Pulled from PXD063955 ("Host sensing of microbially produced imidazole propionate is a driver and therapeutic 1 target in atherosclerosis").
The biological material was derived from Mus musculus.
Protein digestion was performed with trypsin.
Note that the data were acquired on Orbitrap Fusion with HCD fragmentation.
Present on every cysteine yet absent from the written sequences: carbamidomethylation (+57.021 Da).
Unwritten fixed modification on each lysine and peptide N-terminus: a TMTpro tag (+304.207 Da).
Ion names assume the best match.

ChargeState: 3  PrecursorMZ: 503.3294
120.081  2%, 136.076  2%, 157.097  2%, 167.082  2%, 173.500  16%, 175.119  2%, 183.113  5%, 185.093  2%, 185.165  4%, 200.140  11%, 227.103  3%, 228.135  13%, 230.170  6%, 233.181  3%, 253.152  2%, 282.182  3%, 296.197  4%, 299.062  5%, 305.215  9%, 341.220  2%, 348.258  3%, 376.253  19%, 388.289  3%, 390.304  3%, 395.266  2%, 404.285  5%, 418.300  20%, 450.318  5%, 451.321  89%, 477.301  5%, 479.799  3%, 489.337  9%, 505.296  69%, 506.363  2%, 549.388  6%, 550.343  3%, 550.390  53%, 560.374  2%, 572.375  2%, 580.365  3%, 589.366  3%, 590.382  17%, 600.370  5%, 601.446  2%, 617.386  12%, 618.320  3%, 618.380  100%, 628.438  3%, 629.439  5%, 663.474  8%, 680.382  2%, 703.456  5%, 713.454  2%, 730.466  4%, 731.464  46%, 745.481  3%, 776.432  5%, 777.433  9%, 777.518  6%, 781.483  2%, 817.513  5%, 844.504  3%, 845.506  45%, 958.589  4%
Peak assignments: 451.321 (y1+ +K), 550.390 (y2+ +V), 663.474 (y3+ +L), 777.518 (y4+ +N), 376.253 (b1+ +A), 505.296 (b2+ +E), 618.380 (b3+ +I), 731.464 (b4+ +L), 845.506 (b5+ +N), 958.589 (b6+ +L), 600.370 (b3-H2O+), 713.454 (b4-H2O+), 348.258 (a1+), 477.301 (a2+), 590.382 (a3+), 817.513 (a5+), 200.140 (internal-LN-CO), 228.135 (internal-LN), 341.220 (internal-ILN), 305.215 (whole tag)
Best hit: AEILNLVK (prob. 99%)
PTMs: only the fixed ones
Chemical formula: C57[13C]14H124N12[15N]4O18
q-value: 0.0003
Protein match: Collagen alpha-3(VI) chain (Col6a3, E9PWQ3)
Organism: Mus musculus
Precursor neutral mass: 1506.966 Da